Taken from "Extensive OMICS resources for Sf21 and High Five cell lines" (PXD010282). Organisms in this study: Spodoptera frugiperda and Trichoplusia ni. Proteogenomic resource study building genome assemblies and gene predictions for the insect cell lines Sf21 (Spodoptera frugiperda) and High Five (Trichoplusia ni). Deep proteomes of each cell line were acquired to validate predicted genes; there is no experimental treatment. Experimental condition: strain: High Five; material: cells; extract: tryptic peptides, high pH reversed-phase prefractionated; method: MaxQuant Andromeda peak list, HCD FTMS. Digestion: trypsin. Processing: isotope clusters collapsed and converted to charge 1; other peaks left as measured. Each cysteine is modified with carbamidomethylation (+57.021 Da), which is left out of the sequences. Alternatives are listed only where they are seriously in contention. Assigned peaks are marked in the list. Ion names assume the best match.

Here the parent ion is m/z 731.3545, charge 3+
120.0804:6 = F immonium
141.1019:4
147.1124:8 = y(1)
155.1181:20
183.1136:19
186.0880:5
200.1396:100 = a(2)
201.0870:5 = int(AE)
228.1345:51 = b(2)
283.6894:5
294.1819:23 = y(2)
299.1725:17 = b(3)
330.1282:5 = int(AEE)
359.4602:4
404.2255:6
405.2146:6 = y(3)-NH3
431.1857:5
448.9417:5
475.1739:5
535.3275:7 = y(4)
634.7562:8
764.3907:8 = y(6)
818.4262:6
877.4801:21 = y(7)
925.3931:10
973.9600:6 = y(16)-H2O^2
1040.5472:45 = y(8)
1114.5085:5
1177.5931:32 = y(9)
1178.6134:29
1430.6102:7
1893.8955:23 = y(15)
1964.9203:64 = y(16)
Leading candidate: NLAEETDEIHYLNDIQFK (very strong)
Mods: none | Formula: C97H146N24O34 | Matched intensity: 75% | Cleavages seen: 9 of 17 | Protein match: RNA helicase (LOC113504108, A0A7E5WMR1) | Position in protein: 1404-1421 | Protein's organism: Trichoplusia ni | Measured neutral mass: 2191.042 Da